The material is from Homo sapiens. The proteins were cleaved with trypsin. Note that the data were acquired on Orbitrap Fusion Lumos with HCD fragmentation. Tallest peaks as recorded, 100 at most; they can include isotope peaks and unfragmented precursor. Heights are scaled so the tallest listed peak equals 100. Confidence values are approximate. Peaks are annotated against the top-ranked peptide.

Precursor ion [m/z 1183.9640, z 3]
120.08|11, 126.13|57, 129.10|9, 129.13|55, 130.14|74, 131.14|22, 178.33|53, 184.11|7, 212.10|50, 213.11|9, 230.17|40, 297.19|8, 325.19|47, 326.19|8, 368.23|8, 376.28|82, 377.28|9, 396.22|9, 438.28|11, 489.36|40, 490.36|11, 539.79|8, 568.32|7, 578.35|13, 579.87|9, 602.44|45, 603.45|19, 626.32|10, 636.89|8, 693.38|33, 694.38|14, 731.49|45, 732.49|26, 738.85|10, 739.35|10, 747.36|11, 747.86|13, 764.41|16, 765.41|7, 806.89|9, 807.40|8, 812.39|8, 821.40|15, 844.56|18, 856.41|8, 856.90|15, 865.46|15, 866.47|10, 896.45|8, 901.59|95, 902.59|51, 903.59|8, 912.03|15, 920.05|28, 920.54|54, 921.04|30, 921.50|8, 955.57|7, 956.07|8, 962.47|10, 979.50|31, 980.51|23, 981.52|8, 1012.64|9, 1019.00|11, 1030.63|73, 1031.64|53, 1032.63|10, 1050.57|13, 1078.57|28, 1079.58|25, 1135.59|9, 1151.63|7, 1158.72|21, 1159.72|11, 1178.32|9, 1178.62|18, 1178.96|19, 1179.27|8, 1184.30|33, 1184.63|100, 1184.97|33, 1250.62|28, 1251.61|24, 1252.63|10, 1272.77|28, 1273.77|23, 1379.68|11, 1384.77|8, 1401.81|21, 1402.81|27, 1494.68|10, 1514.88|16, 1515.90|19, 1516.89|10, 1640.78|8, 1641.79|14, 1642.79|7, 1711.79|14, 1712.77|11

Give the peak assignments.
m/z 376.28: y1
m/z 489.36: y2
m/z 602.44: y3
m/z 731.49: y4
m/z 844.56: y5
m/z 1514.88: y11
m/z 578.35: b3
m/z 693.38: b4
m/z 764.41: b5
m/z 865.46: b6
m/z 979.50: b7
m/z 1078.57: b8
m/z 539.79: b8²⁺
m/z 1135.59: b9
m/z 1250.62: b10
m/z 1379.68: b11
m/z 747.36: b13²⁺
m/z 1640.78: b14
m/z 1711.79: b15
m/z 856.41: b15²⁺
m/z 1384.77: y10-NH3
m/z 962.47: b7-NH3
m/z 738.85: b13-NH3²⁺
m/z 812.39: b14-NH3²⁺
m/z 325.19: internal-PNI
m/z 396.22: internal-APNI
m/z 120.08: imm F
m/z 230.17: intact tag
m/z 126.13: reporter ion
m/z 129.13: reporter ion
m/z 130.14: reporter ion
m/z 131.14: reporter ion
m/z 326.19: internal-PNI+i
m/z 377.28: y1+i
m/z 490.36: y2+i
m/z 603.45: y3+i
m/z 694.38: b4+i
m/z 732.49: y4+i
m/z 739.35: b13-NH3²⁺+i
m/z 747.86: b13²⁺+i
m/z 866.47: b6+i
m/z 980.51: b7+i
m/z 981.52: b7+2i
m/z 1079.58: b8+i
m/z 1251.61: b10+i
m/z 1515.90: y11+i
m/z 1641.79: b14+i
m/z 1642.79: b14+2i

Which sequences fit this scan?
YGK(tmt)DATNVGDEGGFAPNILENNEALELLK(tmt)
Est. probability: 90%

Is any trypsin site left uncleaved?
1, on the C-terminal side of K3.

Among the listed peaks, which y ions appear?
y1, y2, y3, y4, y5 and y11.

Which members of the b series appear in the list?
b3, b4, b5, b6, b7, b8, b9, b10, b11, b13, b14 and b15.

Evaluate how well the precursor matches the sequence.
By calculation the m/z is 1183.9541, which means an error of +8.4 ppm.